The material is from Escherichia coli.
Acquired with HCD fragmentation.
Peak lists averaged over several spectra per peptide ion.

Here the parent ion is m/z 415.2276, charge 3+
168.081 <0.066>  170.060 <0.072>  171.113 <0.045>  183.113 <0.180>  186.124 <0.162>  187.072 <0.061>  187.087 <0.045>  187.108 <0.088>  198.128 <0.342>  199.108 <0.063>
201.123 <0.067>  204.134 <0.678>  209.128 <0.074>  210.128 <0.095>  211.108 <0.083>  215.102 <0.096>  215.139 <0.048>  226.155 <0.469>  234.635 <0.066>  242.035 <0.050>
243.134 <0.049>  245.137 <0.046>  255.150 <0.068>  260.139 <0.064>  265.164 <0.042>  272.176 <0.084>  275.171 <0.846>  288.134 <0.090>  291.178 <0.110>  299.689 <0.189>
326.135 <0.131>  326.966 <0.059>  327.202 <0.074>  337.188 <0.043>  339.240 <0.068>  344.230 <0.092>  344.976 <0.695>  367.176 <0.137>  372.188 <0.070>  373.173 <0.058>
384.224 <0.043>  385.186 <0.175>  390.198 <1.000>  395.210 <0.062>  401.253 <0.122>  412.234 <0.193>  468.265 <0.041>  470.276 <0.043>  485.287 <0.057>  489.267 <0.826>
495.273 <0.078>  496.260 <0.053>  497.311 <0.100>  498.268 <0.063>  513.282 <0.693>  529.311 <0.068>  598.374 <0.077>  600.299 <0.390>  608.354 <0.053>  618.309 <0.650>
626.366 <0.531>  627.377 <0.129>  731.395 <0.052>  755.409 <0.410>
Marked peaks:
int. PT-CO: 171.113
y2-H2O: 186.124
int. DA: 187.072
y4-NH3²⁺: 187.087
y2-NH3: 187.108
int. PT: 199.108
y2: 204.134
b2-NH3: 209.128
int. VD: 215.102
int. LE-CO: 215.139
b2: 226.155
int. LE: 243.134
y5²⁺: 245.137
int. TW-CO: 260.139
y3: 275.171
int. TW: 288.134
b3: 327.202
int. PTW-H2O: 367.176
y4-H2O: 372.188
y4-NH3: 373.173
int. PTW: 385.186
y4: 390.198
a4: 485.287
y5: 489.267
b4-H2O: 495.273
b4-NH3: 496.260
int. PTWL: 498.268
b4: 513.282
a5: 598.374
y6-H2O: 600.299
b5-H2O: 608.354
y6: 618.309
b5: 626.366
b5 isotope: 627.377
y7: 731.395
b6: 755.409
Peptide call: KPTWLEVDAGK, 0.99
PTMs: none
Share of listed intensity explained: 72%
Protein: Small ribosomal subunit protein uS4 (rpsD, P0A7V8)
Species: Escherichia coli
Stretches of unproven order: K1-P2, G10-K11